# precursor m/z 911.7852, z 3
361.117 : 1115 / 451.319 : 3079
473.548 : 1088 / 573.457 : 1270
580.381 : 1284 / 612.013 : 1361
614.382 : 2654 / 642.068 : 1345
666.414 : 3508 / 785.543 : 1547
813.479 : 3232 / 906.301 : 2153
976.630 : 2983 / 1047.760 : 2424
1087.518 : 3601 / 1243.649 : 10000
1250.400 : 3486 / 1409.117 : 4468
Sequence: (+304.21)-TFIFSDLDYMGM(+15.99)SSGFYK(+304.21) (prob. 0.60); else (+304.21)-TFIFSDLDYM(+15.99)GMSSGFYK(+304.21) (prob. 0.25)
The site of the modification is ambiguous.
Protein: Tryptophan--tRNA ligase, cytoplasmic (WARS1, P23381) | Measured neutral mass: 2732.334 Da
Marked peaks (top candidate):
b_8: 1243.649
b_3: 666.414
b_4: 813.479
y_1: 451.319
y_2: 614.382

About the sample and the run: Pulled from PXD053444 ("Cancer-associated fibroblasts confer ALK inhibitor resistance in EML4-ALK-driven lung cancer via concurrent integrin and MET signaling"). Derived from Homo sapiens. Conditions of this sample: run type: fraction series; extract: whole proteome (no phospho-enrichment); tmt channels: vehicle (DMSO) or ALK inhibitor (AL1), monoculture or coculture with fibroblasts, 4 replicates each; fraction: 23. Peptides were generated by digestion with trypsin. Acquired on Q Exactive.